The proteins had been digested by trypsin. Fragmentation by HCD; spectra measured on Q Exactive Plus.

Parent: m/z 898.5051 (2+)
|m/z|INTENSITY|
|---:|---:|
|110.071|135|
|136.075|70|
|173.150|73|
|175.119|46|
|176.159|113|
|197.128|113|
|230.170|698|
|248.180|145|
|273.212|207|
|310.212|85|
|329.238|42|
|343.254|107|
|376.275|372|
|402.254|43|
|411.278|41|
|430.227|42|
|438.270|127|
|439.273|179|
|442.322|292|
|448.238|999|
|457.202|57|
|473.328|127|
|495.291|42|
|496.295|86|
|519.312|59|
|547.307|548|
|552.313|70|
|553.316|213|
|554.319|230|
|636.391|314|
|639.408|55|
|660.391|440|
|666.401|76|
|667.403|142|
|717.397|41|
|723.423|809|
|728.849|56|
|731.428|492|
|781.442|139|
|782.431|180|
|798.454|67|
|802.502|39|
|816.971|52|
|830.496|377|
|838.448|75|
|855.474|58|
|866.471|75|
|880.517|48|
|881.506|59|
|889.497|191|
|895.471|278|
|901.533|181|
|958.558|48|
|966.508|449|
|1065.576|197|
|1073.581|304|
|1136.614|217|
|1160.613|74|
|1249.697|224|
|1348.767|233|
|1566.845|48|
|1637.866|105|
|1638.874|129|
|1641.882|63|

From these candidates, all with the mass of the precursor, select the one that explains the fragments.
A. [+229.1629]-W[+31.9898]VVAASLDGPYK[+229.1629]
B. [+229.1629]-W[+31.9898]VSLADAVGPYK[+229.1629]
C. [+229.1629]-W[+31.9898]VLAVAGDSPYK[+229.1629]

C, namely [+229.1629]-W[+31.9898]VLAVAGDSPYK[+229.1629]. b and y ions matched to peaks: 7 for A, 7 for B and 19 for C.

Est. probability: 0.90
Assignments: immonium Y at 136.075; whole tag at 230.170; y1 at 376.275; b1 at 448.238; a2 at 519.312; b2 at 547.307; y3 at 636.391; b3 at 660.391; y4 at 723.423; b4 at 731.428; a5 at 802.502; b5 at 830.496; y5 at 838.448; precursor-H2O(2+) at 889.497; y6 at 895.471; b6 at 901.533; b7 at 958.558; y7 at 966.508; y8 at 1065.576; b8 at 1073.581; y9 at 1136.614; b9 at 1160.613; y10 at 1249.697; y11 at 1348.767